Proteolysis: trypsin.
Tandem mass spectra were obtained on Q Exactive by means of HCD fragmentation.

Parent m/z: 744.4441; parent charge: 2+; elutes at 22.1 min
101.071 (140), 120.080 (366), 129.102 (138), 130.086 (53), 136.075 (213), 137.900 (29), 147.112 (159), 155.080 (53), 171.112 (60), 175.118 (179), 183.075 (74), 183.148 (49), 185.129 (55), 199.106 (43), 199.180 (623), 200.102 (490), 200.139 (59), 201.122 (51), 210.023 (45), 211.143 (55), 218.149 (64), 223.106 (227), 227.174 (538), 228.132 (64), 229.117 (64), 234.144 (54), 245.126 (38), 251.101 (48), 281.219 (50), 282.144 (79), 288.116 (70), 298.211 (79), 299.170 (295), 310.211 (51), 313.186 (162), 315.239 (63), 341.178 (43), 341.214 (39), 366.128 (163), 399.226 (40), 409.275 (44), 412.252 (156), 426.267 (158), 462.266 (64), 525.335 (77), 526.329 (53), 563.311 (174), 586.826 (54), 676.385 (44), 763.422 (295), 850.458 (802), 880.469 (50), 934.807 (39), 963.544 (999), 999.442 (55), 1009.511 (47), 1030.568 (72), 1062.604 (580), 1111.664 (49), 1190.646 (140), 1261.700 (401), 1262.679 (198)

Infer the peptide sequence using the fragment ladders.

The uncharged mass of the precursor at m/z 744.4441 (2+) is 1486.874 Da.

The y ions, taken from the C-terminus, build up from water plus a proton (19.018):
y1 175.118: +156.100 = R
y 462.266: +287.148 = possibly M + R (order not shown)
y 563.311: +101.045 = T
y 676.385: +113.074 = L/I
y 763.422: +87.037 = S
y 850.458: +87.036 = S
y 963.544: +113.086 = L/I
y 1062.604: +99.060 = V
y 1261.700: +199.096 = possibly A + Q (order not shown)
From the last y ion to the whole peptide (MH+): 226.18 = perhaps L/I + L/I

Series: b; read from: N-terminus; start: a proton (1.007):
b2 227.174: +226.167 = perhaps L/I + L/I
b3 298.211: +71.037 = A
b4 426.267: +128.056 = Q
b5 525.335: +99.068 = V

The steps fix (226.167 Da)AQVLSSLT(287.148 Da)R, where a mass stands for residues that they leave open. Read L as L or I.

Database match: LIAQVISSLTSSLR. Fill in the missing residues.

The gap of 226.167 is LI, calculated 226.168.
The gap of 287.148 is SSL, calculated 287.148.
The peptide's calculated mass is 1486.872 Da.

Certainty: 99%
Peak labels:
m/z 101.071: imm(Q)
m/z 175.118: y1
m/z 185.129: internal IA
m/z 199.180: a2
m/z 200.102: internal AQ
m/z 200.139: internal QV-CO
m/z 201.122: internal IS
m/z 227.174: b2
m/z 228.132: internal QV
m/z 298.211: b3
m/z 299.170: internal AQV
m/z 313.186: internal IAQ
m/z 341.214: internal QVI
m/z 412.252: internal IAQV
m/z 426.267: b4
m/z 462.266: y4
m/z 525.335: b5
m/z 563.311: y5
m/z 586.826: y11-H2O 2+
m/z 676.385: y6
m/z 763.422: y7
m/z 850.458: y8
m/z 963.544: y9
m/z 1062.604: y10
m/z 1261.700: y12